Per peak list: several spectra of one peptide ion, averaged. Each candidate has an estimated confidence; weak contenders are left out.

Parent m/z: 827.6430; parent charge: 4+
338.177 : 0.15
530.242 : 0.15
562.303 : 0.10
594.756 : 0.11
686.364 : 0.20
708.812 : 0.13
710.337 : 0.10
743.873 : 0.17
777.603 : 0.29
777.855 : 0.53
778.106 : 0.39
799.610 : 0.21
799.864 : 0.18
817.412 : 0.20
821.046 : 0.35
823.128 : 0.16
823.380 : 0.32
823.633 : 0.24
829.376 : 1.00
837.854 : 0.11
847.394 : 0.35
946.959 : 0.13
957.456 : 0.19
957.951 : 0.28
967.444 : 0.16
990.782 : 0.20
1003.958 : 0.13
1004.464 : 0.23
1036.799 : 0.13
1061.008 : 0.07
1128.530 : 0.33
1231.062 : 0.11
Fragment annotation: 562.303 = y_10++; 686.364 = y_12++ +TF; 743.873 = y_13++ +D; 817.412 = y_14++ +F; 1003.958 = y_17++ +DEE; 1231.062 = y_21++; 821.046 = y_21+++; 990.782 = y_26+++; 777.603 = y_27++++ +H; 338.177 = b_3 +LSH; 710.337 = b_7; 847.394 = b_8 +H; 530.242 = b_10++ +PD; 594.756 = b_11++ +E; 708.812 = b_13++ +LD; 837.854 = b_15++ +EE; 829.376 = b_8-H2O; 823.128 = precursor-H2O++++; 823.380 = precursor-NH3++++; 777.855 = y_27++++ M+1; 778.106 = y_27++++ M+2; 823.633 = precursor-NH3++++ M+1; 1004.464 = y_17++ M+1
Proposed peptides:
1. LSHAETAHPDELDEEFDTFPTSRPPDVVR | 90%
Theoretical neutral mass: 3306.5429 Da | Intensity explained: 77% | Cleavages seen: 12 of 28 | Residues whose order the peaks leave open: L1-S2, A4-A7, P9-D10, T18-F19, P20-R29

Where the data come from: Material from Zea mays was analysed. For these spectra the fragmentation method was CID.